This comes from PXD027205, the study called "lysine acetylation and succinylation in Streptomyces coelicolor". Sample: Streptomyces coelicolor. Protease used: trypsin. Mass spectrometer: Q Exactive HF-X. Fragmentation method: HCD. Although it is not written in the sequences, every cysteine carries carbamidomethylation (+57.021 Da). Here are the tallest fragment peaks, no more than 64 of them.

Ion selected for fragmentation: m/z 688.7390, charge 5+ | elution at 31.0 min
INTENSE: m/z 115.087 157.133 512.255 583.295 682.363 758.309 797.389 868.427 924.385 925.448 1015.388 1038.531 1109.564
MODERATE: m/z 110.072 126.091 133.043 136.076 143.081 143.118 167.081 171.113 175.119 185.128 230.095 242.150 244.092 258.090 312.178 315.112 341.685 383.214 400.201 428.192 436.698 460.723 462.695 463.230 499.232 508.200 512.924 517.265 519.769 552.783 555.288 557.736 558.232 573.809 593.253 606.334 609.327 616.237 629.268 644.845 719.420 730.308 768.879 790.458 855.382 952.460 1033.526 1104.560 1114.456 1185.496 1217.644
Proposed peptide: AAYDHAEPCVAIIK[Acetyl]HANPCGIAIGADVAEAHR (99%)
PTMs: acetylation on K14
Elemental formula: C148H231N45O46S2
Monoisotopic mass: 3438.6561 Da
Error: +0.7 ppm
Share of listed intensity explained: 80%
Bonds covered: 19 of 31
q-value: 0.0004
Protein: Bifunctional purine biosynthesis protein PurH (purH, Q9KY50)
Residues: 270-301
Organism: Streptomyces coelicolor
Precursor neutral mass: 3438.659 Da
Order not shown by the fragments: Y3-H5, P8-C9, I12-N17, P18-I21
Ion assignments:
175.119: y1
312.178: y2
383.214: y3
512.255: y4
583.295: y5
682.363: y6
341.685: y6²⁺
797.389: y7
868.427: y8
925.448: y9
463.230: y9²⁺
1038.531: y10
519.769: y10²⁺
1109.564: y11
555.288: y11²⁺
768.879: y15²⁺
512.924: y15³⁺
143.081: b2
558.232: b5
629.268: b6
758.309: b7
1015.388: b9
508.200: b9²⁺
1114.456: b10
557.736: b10²⁺
1185.496: b11
593.253: b11²⁺
952.460: b17²⁺
115.087: a2
157.133: internal-AI-CO
171.113: internal-VA
185.128: internal-AI
230.095: internal-PC-CO
242.150: internal-GIA
244.092: internal-GAD
258.090: internal-PC
315.112: internal-PCG
428.192: internal-PCVA
499.232: internal-PCGIA
110.072: imm. H
126.091: imm. K(ac)-NH3
133.043: imm. C(cam)
136.076: imm. Y
143.118: imm. K(ac)